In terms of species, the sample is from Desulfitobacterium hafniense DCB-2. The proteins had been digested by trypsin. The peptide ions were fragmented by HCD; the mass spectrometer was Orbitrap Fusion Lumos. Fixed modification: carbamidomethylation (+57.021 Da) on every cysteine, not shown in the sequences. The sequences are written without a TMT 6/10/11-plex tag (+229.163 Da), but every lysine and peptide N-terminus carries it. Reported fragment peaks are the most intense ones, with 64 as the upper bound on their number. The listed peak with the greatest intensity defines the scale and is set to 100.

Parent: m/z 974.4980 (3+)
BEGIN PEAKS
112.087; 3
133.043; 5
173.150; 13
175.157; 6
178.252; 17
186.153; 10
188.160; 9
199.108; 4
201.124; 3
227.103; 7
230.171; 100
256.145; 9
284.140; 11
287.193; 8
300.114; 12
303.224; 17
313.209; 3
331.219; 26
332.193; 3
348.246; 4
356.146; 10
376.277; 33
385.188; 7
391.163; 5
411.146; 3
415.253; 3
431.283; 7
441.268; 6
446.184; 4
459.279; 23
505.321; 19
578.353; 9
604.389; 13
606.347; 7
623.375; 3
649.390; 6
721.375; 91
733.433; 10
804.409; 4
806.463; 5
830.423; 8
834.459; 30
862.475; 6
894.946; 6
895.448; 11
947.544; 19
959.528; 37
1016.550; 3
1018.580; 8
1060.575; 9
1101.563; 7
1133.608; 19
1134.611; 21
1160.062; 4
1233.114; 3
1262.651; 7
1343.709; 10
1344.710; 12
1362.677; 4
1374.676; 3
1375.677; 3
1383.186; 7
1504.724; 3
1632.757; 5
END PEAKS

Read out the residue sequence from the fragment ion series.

The uncharged mass of the precursor at m/z 974.4980 (3+) is 2920.472 Da.

y series from the C-terminal end, starting value H2O + H+ (19.018):
y1 376.277: +357.259 = K(+229.16)
y2 505.321: +129.044 = E
y3 604.389: +99.068 = V
y4 733.433: +129.044 = E
y5 862.475: +129.042 = E
y6 959.528: +97.053 = P
y7 1060.575: +101.047 = T
y9 1343.709: +283.134 = perhaps P + W (order unknown)
Last y -> MH+ (whole peptide): 1577.77 = unidentified residues

With a proton (1.007) as the starting point, the b ladder from the N-terminus reads:
b1 331.219: +330.212 = T with the terminal +229.16
b2 459.279: +128.060 = Q
b3 606.347: +147.068 = F
b4 721.375: +115.028 = D
b5 834.459: +113.084 = L/I
b6 947.544: +113.085 = L/I
b7 1018.580: +71.036 = A
b8 1133.608: +115.028 = D
b9 1262.651: +129.043 = E

From b 1262.651, y 1343.709 and the neutral mass: 316.13 = perhaps C(+57.02) + R (order unknown)

Putting the steps together: TQFDLLADE[316.13][283.134]TPEEVEK. This is not a full sequence. Read L as L or I.

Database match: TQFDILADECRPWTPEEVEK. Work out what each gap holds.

The gap of 316.13 is C[Carbamidomethyl]R, calculated 316.132.
The gap of 283.134 is PW, calculated 283.132.
Total: 2920.468 Da calculated, 2920.472 Da from the precursor.

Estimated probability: 99%
Assigned peaks:
R-NH3 immonium 112.087
C(cam) immonium 133.043
internal TP 199.108
internal PE 227.103
cleaved tag 230.171
internal PW-CO 256.145
internal PW 284.140
a1 303.224
b1 331.219
internal PEE 356.146
y1 376.277
internal PWT 385.188
internal QFD 391.163
a2 431.283
b2-H2O 441.268
internal ECR 446.184
b2 459.279
y2 505.321
a3 578.353
y3 604.389
b3 606.347
b4 721.375
y4 733.433
a5 806.463
y11++ 830.423
b5 834.459
y5 862.475
y12++ 894.946
y12++ iso1 895.448
b6 947.544
y6 959.528
b7 1018.580
y7 1060.575
b8 1133.608
b8 iso1 1134.611
b9 1262.651
y9 1343.709
y9 iso1 1344.710